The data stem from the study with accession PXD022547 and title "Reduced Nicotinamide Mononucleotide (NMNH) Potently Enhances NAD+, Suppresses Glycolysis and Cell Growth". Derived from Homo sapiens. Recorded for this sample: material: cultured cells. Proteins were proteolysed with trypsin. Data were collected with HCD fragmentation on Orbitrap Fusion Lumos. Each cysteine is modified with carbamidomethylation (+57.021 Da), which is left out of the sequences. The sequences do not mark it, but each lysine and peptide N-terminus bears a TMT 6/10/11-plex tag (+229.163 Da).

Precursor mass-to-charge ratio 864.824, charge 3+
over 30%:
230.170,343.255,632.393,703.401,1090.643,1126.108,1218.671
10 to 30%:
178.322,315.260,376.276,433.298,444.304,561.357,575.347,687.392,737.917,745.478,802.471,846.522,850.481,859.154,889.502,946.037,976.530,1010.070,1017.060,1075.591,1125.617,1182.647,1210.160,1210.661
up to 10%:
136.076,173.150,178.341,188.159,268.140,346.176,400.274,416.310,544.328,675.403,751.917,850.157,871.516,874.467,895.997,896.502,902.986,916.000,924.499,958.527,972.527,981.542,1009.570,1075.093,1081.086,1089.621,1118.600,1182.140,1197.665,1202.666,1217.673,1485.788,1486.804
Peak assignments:
- y1 +K, 376.276
- y2 +G, 433.298
- y3 +Q, 561.357
- y4 +A, 632.393
- y5 +I, 745.478
- y6 +T, 846.522
- y8 +PF, 1090.643
- y14++, 895.997
- y16++ +QV, 1009.570
- y17++ +M, 1075.093
- y18++ +T, 1125.617
- b1 +L, 343.255
- b2 +T, 444.304
- b3 +M, 575.347
- b4 +Q, 703.401
- b5 +V, 802.471
- b6 +S, 889.502
- b7 +S, 976.530
- b8 +L, 1089.621
- b9 +Q, 1217.673
- b10++ +R, 687.392
- b11++ +E, 751.917
- b14++ +PFT, 924.499
- y3-NH3, 544.328
- y9-NH3, 1202.666
- y11-NH3, 1486.804
- b7-H2O, 958.527
- b11-NH3, 1485.788
- b15-NH3++, 972.527
- a1, 315.260
- a2, 416.310
- a4, 675.403
- parent-NH3+++, 859.154
- int PFT, 346.176
- cleaved tag, 230.170
- y14++ isotope, 896.502
- y16++ isotope, 1010.070
Match: LTMQVSSLQREPFTIAQGK
How sure: secure, 99%
Matched intensity: 63% | Cleavages seen: 17 of 18 | From protein: Protein DEK (DEK, P35659) | Protein positions: 66-84 | Species: Homo sapiens | Neutral mass: 2591.450 Da | Order taken from the database: P12-F13